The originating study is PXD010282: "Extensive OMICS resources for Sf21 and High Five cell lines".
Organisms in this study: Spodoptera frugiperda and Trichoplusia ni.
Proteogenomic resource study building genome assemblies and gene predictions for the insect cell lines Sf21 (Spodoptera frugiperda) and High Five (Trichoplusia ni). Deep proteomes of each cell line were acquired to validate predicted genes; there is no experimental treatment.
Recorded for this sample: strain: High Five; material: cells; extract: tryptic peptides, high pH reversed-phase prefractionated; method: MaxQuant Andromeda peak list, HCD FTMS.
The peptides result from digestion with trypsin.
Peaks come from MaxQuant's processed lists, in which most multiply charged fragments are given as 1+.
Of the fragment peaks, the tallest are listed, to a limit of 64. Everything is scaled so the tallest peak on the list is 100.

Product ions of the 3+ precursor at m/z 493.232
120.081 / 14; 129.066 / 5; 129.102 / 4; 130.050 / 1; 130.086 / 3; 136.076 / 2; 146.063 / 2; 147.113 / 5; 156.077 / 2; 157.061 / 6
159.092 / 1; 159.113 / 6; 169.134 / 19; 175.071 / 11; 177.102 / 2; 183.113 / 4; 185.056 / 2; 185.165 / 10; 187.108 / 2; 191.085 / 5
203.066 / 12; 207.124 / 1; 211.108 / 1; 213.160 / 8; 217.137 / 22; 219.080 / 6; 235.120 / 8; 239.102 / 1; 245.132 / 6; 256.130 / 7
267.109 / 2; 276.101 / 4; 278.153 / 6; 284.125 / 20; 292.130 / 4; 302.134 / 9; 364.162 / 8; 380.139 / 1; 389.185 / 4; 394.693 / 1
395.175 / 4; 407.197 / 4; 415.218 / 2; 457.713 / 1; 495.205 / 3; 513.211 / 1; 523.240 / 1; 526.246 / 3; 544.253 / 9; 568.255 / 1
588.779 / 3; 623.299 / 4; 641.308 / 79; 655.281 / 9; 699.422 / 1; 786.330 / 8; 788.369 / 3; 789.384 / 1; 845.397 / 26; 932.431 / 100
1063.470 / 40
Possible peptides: {"N(deam)SVLMSGFPHEMK": 0.95}
Calculated monoisotopic mass: 1476.6741 Da; Share of listed intensity explained: 85%; Backbone bonds with an ion: 11 of 12; Neutral mass: 1476.674 Da
Labelled peaks:
147.11	y1 +K
278.15	y2 +M
407.20	y3 +E
544.25	y4 +H
641.31	y5 +P
788.37	y6 +F
394.69	y6(2+)
845.40	y7 +G
932.43	y8 +S
1063.47	y9 +M
588.78	y10(2+) +L
203.07	b2 +N(deam)S
302.13	b3 +V
415.22	b4 +L
129.10	y1-18
130.09	y1-17
389.19	y3-18
526.25	y4-18
623.30	y5-18
457.71	y8-18(2+)
185.06	b2-18
284.13	b3-18
175.07	a2
159.11	internal SV-28
185.17	internal VL-28
187.11	internal SV
191.09	internal MS-28
207.12	internal PH-28
213.16	internal VL
217.14	internal LM-28
219.08	internal MS
235.12	internal PH
245.13	internal LM
267.11	internal HE
276.10	internal MSG
292.13	internal SGF
364.16	internal PHE
495.21	internal PHEM
120.08	F immonium